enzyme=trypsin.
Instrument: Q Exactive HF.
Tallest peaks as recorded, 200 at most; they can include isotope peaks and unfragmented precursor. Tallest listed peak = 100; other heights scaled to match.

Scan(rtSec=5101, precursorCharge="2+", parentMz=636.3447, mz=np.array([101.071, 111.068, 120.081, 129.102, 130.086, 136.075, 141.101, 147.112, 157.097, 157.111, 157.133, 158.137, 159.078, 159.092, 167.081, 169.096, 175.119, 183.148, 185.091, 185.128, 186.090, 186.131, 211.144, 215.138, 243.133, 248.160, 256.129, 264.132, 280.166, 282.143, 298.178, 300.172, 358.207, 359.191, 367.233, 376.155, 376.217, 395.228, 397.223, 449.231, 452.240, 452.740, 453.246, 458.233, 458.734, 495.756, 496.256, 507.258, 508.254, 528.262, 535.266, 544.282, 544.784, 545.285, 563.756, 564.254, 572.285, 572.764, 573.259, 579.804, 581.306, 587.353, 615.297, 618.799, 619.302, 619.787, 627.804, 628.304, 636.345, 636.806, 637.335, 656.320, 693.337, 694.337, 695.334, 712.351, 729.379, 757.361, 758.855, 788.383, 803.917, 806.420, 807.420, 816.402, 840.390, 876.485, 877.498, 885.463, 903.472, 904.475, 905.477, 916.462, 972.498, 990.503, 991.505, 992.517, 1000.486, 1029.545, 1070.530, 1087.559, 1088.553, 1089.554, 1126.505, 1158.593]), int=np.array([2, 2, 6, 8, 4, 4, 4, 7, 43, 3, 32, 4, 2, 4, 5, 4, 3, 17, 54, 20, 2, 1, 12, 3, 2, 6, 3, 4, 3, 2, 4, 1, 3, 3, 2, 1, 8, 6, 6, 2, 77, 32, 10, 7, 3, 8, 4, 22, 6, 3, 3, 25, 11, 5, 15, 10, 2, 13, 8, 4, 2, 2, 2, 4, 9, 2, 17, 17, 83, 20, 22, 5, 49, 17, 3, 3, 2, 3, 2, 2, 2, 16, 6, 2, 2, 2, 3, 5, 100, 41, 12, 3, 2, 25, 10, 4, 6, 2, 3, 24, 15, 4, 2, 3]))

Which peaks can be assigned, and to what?
y(1) 147.112
y(2) 248.160
y(3) 376.217
y(4) 507.258
y(5) 693.337
y(6) 806.420
y(7) 903.472
y(7)^2 452.240
y(8) 990.503
y(8)^2 495.756
y(9) 1087.559
y(9)^2 544.282
y(10) 1158.593
y(10)^2 579.804
b(2) 185.128
y(1)-18 129.102
y(1)-17 130.086
y(3)-18 358.207
y(3)-17 359.191
y(7)-18 885.463
y(8)-18 972.498
y(9)-17 1070.530
a(2) 157.133
precursor^2 636.345
AP-28 internal 141.101
PS-28 internal 157.097
PS-18 internal 167.081
AP internal 169.096
PL-28 internal 183.148
PS internal 185.091
PL internal 211.144
APS internal 256.129
PSP-18 internal 264.132
SPL-18 internal 280.166
PSP internal 282.143
SPL internal 298.178
LW internal 300.172
PSPL internal 395.228
PLW internal 397.223
PLWM internal 528.262
PSPLW internal 581.306
PLWMQ internal 656.320
PSPLWM internal 712.351
immonium Q 101.071
immonium W 159.092
a(2) 13C 158.137
b(2) 13C 186.131
y(7)^2 13C 452.740
y(7)^2 13C2 453.246
y(8)^2 13C 496.256
y(9)^2 13C 544.784
y(9)^2 13C2 545.285
y(5) 13C 694.337
y(5) 13C2 695.334
y(6) 13C 807.420
y(7) 13C 904.475
y(7) 13C2 905.477
y(8) 13C 991.505
y(8) 13C2 992.517
y(9) 13C 1088.553
y(9) 13C2 1089.554

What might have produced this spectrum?
IAPSPLWMQTK
Reliability: near certain

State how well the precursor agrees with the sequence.
m/z (calc) = 636.3445; error = +0.4 ppm.

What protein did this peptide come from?
Phenylalanine--tRNA ligase beta subunit (pheT, A0ABM5LZQ7), residues 235 to 245.

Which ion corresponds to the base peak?
At m/z 903.472 the ion is y(7), which denotes the last 7 residues (PLWMQTK), charge 1+.